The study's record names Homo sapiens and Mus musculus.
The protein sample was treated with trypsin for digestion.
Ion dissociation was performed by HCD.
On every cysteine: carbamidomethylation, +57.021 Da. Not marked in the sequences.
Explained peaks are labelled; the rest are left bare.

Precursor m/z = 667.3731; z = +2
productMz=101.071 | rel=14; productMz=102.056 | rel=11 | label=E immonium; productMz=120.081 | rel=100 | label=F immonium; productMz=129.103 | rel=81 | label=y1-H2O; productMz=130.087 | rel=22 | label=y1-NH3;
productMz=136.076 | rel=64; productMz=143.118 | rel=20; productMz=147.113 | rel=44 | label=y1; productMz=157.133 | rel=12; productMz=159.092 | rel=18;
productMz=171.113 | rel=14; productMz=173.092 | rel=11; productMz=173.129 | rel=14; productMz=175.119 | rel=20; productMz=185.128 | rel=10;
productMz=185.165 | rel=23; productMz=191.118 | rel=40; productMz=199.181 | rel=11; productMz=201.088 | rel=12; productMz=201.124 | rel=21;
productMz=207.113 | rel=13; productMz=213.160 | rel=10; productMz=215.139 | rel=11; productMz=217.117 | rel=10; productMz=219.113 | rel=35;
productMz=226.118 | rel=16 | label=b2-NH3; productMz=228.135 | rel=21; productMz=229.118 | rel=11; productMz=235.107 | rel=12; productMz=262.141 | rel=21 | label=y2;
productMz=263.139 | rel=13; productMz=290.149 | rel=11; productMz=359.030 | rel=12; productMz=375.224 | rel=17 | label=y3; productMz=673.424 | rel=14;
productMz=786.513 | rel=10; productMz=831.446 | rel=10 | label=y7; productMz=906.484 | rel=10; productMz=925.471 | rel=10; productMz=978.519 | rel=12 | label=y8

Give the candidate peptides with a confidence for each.
KNLFDELVLDK 99%

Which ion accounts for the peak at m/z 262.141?
Identity of m/z 262.141: y2 - the last 2 residues (DK), charge 1+.

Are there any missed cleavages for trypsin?
1 altogether: after K1.

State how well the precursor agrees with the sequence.
Referenced to the computed m/z of 667.3717, the error is +2.0 ppm.

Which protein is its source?
Murinoglobulin-1 (Mug1, P28665, Mus musculus), residues 71 to 81.